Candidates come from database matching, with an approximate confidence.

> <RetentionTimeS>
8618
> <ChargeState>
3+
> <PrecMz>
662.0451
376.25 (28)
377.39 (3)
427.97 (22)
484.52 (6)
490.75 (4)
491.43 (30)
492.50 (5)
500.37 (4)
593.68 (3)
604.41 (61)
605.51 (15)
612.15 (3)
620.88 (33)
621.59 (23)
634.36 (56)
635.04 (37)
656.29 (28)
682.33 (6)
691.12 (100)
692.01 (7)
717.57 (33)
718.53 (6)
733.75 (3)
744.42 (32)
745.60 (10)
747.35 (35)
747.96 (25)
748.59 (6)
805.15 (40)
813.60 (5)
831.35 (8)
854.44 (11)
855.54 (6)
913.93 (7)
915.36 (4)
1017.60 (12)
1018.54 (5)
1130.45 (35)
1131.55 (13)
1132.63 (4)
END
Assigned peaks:
ion	m/z
y1 +K(tmt)	376.25
y2 +D	491.43
y3 +L	604.41
y4 +L	717.57
y5 +H	854.44
y5++	427.97
y6++ +L	484.52
y8++ +SW	620.88
b5	744.42
b6 +S	831.35
b7 +W	1017.60
b8 +L	1130.45
b9++ +H	634.36
b10++ +L	691.12
b11++ +L	747.35
b12++ +D	805.15
b7-H2O++	500.37
p-H2O+++	656.29
y1 13C	377.39
y2 13C	492.50
y3 13C	605.51
y4 13C	718.53
b5 13C	745.60
y5 13C	855.54
b7 13C	1018.54
b8 13C	1131.55
Candidates: {"(tmt)-QSIADSWLHLLDK(tmt)": "99%"}
Modified residues: a TMT 6/10/11-plex tag on the N-terminus and a TMT 6/10/11-plex tag on K13
Formula: C85[13C]8H148N20[15N]2O25
Monoisotopic mass: 1983.1195 Da
Bonds covered: 8 of 12
Protein: Phospholipase D family, member 7 (pld7, A0A671YAC6)
Measured neutral mass: 1983.113 Da
Residues the ladder does not order: Q1-D5

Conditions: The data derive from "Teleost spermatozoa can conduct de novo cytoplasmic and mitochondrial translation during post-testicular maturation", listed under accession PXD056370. Origin (species): Sparus aurata. Enzyme used for proteolysis: trypsin. Fragmentation | CID. The fragment scans are low resolution (about ±0.5 m/z).